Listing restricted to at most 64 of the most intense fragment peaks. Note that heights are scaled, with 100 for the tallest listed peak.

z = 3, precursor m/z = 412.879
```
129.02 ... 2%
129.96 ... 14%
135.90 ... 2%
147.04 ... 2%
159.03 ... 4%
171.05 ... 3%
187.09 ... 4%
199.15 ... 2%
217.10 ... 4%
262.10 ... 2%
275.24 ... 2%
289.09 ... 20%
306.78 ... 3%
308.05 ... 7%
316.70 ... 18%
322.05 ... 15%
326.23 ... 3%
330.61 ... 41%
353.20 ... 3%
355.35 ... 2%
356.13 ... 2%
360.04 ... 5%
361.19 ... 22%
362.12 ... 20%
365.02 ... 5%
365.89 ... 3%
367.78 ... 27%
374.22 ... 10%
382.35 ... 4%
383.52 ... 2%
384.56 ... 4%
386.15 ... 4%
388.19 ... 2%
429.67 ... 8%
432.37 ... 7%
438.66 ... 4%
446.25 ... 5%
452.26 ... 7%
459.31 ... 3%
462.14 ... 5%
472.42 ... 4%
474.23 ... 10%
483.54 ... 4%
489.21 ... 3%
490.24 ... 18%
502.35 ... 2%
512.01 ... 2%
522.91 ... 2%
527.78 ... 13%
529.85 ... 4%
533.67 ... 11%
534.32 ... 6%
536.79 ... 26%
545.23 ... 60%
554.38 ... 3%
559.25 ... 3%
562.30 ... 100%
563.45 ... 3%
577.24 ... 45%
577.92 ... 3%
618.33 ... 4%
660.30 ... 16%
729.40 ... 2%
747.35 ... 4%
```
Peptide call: TGMAALDSKASGK (very high)
Modified residues: none | Chemical formula: C50H89N15O19S | Explained intensity: 51% | Peptide ends: one end was not made by the enzyme | Order not fixed by the main ion series: T1-G2, A5-L6, A10-G12
Explained peaks:
b6+: 545.23
y6+: 577.24
b7++: 330.61
b12-H2O++: 536.79
b4+: 361.19
y4+: 362.12
y6++: 289.09
y10+++: 316.70
y5+: 490.24
b7+: 660.30
y1-NH3+: 129.96
y10++ or b10++: 474.23
b8++: 374.22
b2+: 159.03
b8+: 747.35
y1+: 147.04
a3+: 262.10
y1-H2O+: 129.02

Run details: Species in the dataset: Mus musculus and Rattus norvegicus. Sample conditions: method: Orbitrap Elite, nanoLC-MS/MS, CID top-10, positive; genotype: Noelin-1/2/3 triple knockout; treatment: affinity purification with anti-GluA1-4 antibody mix. Proteins were cut into peptides with trypsin. The technique used to fragment the peptides was CID. Low-resolution MS/MS; allow 0.5 m/z on fragment masses.